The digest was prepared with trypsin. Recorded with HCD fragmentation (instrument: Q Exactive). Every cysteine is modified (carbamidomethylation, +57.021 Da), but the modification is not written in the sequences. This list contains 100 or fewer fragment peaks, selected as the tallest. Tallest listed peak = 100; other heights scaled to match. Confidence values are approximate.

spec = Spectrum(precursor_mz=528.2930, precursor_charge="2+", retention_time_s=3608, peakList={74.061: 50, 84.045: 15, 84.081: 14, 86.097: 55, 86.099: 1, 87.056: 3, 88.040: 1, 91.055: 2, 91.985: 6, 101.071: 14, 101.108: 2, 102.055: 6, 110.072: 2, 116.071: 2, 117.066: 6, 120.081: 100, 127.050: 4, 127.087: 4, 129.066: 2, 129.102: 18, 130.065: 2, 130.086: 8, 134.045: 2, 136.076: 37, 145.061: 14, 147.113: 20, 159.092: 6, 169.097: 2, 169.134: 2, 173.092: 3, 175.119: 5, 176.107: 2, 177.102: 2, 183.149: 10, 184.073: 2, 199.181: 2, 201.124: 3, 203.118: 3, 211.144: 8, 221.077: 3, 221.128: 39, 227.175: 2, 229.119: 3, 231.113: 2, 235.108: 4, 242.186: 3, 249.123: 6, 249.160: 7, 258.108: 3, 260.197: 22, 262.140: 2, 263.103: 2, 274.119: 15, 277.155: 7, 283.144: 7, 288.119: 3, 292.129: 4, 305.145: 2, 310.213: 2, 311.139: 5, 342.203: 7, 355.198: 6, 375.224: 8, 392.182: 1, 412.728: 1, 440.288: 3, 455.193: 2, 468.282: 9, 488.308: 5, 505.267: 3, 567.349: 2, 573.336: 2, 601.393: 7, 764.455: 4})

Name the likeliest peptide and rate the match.
* [Carbamyl]-TFYLLDLK (prob. 90%)

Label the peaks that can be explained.
74.061 imm(T), 84.081 imm(K-NH3), 86.097 imm(L/I), 88.040 imm(D), 101.108 imm(K), 117.066 a1, 120.081 imm(F), 129.102 y1-H2O, 130.086 y1-NH3, 136.076 imm(Y), 145.061 b1, 147.113 y1, 199.181 internal LL-CO, 201.124 internal LD-CO, 227.175 internal LL, 229.119 internal LD, 242.186 y2-H2O, 249.160 internal YL-CO, 260.197 y2, 274.119 b2-H2O, 277.155 internal YL, 283.144 internal FY-CO, 292.129 b2, 311.139 internal FY, 342.203 internal LLD, 375.224 y3, 455.193 b3, 488.308 y4, 505.267 internal YLLD, 601.393 y5, 764.455 y6

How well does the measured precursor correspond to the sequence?
Expected m/z 528.2922; deviation +1.5 ppm.

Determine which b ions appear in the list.
b1, b2 and b3.

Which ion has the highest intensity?
At m/z 120.081: imm(F), corresponding to the immonium ion of phenylalanine.